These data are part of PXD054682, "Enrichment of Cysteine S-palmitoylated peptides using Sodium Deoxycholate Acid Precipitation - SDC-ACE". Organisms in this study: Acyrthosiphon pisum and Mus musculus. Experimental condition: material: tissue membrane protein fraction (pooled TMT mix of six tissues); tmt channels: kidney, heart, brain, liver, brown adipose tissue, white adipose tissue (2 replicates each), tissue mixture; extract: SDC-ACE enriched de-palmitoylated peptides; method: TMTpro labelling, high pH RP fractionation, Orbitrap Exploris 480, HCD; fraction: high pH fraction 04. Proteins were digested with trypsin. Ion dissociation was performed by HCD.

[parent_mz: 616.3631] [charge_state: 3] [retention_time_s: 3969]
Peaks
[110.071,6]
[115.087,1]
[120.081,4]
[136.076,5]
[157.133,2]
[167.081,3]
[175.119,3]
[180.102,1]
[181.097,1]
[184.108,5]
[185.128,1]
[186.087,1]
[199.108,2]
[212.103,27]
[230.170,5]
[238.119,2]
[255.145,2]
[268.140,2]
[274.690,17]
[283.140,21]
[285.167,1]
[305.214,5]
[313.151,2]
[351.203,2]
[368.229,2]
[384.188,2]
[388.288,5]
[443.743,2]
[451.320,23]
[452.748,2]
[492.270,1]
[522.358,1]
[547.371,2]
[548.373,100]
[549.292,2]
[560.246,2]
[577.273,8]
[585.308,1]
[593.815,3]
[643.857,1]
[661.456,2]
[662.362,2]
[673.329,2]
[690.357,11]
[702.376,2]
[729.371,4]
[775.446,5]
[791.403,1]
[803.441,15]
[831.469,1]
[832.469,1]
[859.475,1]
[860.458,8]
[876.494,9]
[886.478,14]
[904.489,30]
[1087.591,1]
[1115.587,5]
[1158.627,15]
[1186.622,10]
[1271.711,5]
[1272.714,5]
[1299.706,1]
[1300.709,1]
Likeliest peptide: QRYEILTPNAIPK(+304.21)
Confidence: firm, 99%
Alternative assignments: none
Calculated mass: 1846.0637 Da | Matched intensity: 86% | Precursor neutral mass: 1846.067 Da
Matched peaks: 451.320 -> y(1) | 548.373 -> y(2) | 274.690 -> y(2)^2 | 661.456 -> y(3) | 285.167 -> b(2) | 577.273 -> b(4) | 690.357 -> b(5) | 803.441 -> b(6) | 904.489 -> b(7) | 452.748 -> b(7)^2 | 1115.587 -> b(9) | 1186.622 -> b(10) | 593.815 -> b(10)^2 | 1299.706 -> b(11) | 268.140 -> b(2)-NH3 | 560.246 -> b(4)-NH3 | 673.329 -> b(5)-NH3 | 886.478 -> b(7)-H2O | 443.743 -> b(7)-H2O^2 | 492.270 -> b(8)-H2O^2 | 549.292 -> b(9)-H2O^2 | 662.362 -> a(5) | 775.446 -> a(6) | 876.494 -> a(7) | 1087.591 -> a(9) | 1158.627 -> a(10) | 1271.711 -> a(11) | 157.133 -> AI-CO internal | 181.097 -> TP-H2O internal | 184.108 -> PN-CO internal | 185.128 -> AI internal | 186.087 -> NA internal | 199.108 -> TP internal | 212.103 -> PN internal | 283.140 -> PNA internal | 313.151 -> TPN internal | 384.188 -> TPNA internal | 136.076 -> Y immonium | 305.214 -> tag ion | 1272.714 -> a(11) 13C | 1300.709 -> b(11) 13C